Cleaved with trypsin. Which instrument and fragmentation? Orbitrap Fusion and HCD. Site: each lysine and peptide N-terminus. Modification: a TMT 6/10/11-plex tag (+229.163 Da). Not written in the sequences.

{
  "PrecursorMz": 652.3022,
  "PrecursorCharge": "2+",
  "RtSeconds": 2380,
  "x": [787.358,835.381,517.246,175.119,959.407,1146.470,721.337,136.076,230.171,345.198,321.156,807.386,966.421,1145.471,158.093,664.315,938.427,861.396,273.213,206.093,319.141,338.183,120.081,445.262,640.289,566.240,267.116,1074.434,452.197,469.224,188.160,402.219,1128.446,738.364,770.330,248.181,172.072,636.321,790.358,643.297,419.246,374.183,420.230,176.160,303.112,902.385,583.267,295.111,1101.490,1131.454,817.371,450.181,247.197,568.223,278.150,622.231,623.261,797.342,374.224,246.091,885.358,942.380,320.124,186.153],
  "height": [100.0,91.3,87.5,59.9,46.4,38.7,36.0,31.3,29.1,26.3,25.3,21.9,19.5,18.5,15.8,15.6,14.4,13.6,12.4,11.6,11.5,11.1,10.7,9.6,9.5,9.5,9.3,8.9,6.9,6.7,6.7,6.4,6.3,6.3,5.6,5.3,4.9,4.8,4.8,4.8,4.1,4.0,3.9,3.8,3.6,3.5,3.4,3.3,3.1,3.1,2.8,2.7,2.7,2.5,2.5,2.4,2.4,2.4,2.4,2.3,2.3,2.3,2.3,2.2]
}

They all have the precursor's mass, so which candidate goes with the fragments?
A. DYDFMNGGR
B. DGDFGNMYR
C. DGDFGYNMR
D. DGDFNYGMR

Final answer: B, DGDFGNMYR.

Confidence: 0.99
Labelled peaks: 787.36: y_6 | 835.38: b_6 | 517.25: b_3 | 175.12: y_1 | 959.41: y_8 | 721.34: b_5 | 136.08: immonium Y | 230.17: intact tag | 345.20: b_1 | 321.16: y_2-17 | 807.39: a_6 | 966.42: b_7 | 158.09: y_1-17 | 664.32: b_4 | 938.43: a_7 | 319.14: internal-FGN | 338.18: y_2 | 120.08: immonium F | 640.29: y_5 | 566.24: y_4-17 | 267.12: internal-MY-28 | 452.20: y_3-17 | 469.22: y_3 | 402.22: b_2 | 770.33: y_6-17 | 172.07: internal-GN | 636.32: a_4 | 643.30: precursor-18^2 | 303.11: internal-GNM | 902.39: y_7 | 583.27: y_4 | 295.11: internal-MY | 817.37: b_6-18 | 450.18: internal-FGNM | 623.26: y_5-17 | 374.22: a_2 | 246.09: internal-NM | 885.36: y_7-17 | 942.38: y_8-17 | 320.12: internal-GDF